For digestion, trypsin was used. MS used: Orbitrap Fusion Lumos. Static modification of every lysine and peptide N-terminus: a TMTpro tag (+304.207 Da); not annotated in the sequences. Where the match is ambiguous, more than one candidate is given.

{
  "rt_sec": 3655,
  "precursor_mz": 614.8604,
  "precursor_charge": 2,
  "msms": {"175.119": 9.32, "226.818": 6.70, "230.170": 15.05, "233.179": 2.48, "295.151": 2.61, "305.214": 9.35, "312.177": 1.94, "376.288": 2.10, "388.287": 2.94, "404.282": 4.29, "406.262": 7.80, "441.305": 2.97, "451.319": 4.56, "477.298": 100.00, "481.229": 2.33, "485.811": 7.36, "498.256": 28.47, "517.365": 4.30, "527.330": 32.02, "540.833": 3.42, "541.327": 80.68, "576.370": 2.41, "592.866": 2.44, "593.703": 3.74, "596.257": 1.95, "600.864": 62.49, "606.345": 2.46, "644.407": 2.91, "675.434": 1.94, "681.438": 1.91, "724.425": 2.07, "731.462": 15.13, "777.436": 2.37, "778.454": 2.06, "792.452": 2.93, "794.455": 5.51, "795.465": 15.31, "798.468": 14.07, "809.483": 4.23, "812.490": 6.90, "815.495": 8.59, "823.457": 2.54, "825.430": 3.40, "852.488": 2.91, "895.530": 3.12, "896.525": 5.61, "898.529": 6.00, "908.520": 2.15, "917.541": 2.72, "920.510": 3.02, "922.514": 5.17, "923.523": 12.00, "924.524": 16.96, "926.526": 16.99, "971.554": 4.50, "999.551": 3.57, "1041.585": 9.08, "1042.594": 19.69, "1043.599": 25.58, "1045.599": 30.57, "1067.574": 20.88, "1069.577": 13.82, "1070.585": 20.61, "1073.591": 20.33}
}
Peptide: VLVDWHR
Assignment confidence: very likely, 90%
Modifications: only the fixed ones | Molecular formula: C51[13C]7H90N14[15N]2O13 | Calculated mass: 1227.7049 Da | Precursor mass error: +1.1 ppm | Cleavages seen: 5 of 6 | Order not shown by the fragments: V3-D4
Identified fragments: y1 175.119, y2 312.177, y3 498.256, y6 825.430, b1 404.282, b2 517.365, b4 731.462, b5 917.541, y2-NH3 295.151, y3-NH3 481.229, y4-NH3 596.257, a1 376.288, precursor-NH3 2+ 606.345, intact tag 305.214